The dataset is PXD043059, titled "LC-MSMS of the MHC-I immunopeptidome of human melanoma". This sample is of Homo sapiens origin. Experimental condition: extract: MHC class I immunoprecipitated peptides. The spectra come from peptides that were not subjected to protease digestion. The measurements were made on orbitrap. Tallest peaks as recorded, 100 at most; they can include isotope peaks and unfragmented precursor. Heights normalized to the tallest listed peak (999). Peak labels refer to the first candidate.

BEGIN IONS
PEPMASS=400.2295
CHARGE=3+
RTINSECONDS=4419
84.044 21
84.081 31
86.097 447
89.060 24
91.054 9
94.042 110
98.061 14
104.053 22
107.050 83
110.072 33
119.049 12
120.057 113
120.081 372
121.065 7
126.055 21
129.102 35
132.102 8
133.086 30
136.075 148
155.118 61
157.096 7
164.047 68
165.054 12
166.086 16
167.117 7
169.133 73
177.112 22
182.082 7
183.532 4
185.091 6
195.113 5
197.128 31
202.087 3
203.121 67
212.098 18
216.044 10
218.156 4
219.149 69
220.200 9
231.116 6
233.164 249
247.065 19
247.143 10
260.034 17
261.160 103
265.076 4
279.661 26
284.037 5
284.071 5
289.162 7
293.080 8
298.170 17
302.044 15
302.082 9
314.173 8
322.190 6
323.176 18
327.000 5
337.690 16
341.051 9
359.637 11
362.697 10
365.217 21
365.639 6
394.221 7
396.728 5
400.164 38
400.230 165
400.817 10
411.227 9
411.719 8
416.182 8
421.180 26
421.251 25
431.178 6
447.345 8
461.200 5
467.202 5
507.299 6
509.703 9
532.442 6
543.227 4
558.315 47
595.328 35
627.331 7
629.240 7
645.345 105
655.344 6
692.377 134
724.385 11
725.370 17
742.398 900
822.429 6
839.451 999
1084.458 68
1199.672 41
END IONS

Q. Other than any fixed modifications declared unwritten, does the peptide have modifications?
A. No modification to report.

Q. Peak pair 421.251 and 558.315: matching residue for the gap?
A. A difference of 137.064 is observed; it matches histidine (H), residue mass 137.059.

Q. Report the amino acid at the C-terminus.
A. Phenylalanine, written F.

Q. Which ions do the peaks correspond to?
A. [(166.086, "y1"), (322.190, "y2"), (421.251, "y3"), (558.315, "y4"), (279.661, "y4²⁺"), (645.345, "y5"), (323.176, "y5²⁺"), (742.398, "y6"), (839.451, "y7"), (261.160, "b2"), (627.331, "y5-H2O"), (314.173, "y5-H2O²⁺"), (724.385, "y6-H2O"), (725.370, "y6-NH3"), (362.697, "y6-H2O²⁺"), (822.429, "y7-NH3"), (411.227, "y7-H2O²⁺"), (411.719, "y7-NH3²⁺"), (233.164, "a2"), (394.221, "parent-H2O³⁺"), (400.230, "parent³⁺"), (157.096, "int PS-CO"), (167.117, "int PP-CO"), (169.133, "int VP-CO"), (185.091, "int PS"), (195.113, "int PP"), (197.128, "int VP"), (219.149, "int FV-CO"), (247.143, "int FV"), (86.097, "immonium L/I"), (110.072, "immonium H"), (120.081, "immonium F")]

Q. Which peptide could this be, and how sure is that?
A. LFVPPSHVRF
Confidence: 99%

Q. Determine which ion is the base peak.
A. m/z 839.451: y7, the last 7 residues (PPSHVRF), charge 1+.

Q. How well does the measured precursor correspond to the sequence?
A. We calculate m/z 400.2292, so the error is +0.7 ppm.

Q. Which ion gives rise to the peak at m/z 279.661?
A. The ion at m/z 279.661 is y4²⁺, corresponding to the last 4 residues (HVRF), charge 2+.

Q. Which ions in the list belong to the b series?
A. b2.